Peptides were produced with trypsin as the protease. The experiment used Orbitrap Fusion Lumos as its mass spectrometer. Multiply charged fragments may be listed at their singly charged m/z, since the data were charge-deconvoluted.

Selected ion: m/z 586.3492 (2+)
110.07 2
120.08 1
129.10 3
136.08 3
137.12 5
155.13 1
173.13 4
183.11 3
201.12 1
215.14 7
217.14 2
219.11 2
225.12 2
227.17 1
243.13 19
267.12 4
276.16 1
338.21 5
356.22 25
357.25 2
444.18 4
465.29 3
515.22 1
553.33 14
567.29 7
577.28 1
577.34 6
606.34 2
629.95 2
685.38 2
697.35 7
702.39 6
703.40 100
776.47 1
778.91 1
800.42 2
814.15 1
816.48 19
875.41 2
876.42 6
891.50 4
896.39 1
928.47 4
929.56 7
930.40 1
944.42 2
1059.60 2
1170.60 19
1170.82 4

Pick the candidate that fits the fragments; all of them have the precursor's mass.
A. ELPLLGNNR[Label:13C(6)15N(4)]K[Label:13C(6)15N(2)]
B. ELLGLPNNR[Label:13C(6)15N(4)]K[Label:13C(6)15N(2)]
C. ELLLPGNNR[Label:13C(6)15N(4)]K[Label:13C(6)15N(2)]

Chosen: C (ELLLPGNNR[Label:13C(6)15N(4)]K[Label:13C(6)15N(2)]).

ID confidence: high
Assigned peaks: 155.13 (y1) | 606.34 (y5) | 703.40 (y6) | 816.48 (y7) | 929.56 (y8) | 465.29 (y8^2) | 243.13 (b2) | 356.22 (b3) | 137.12 (y1-18) | 225.12 (b2-18) | 338.21 (b3-18) | 215.14 (a2) | 577.34 (precursor-18^2) | 227.17 (int. LL)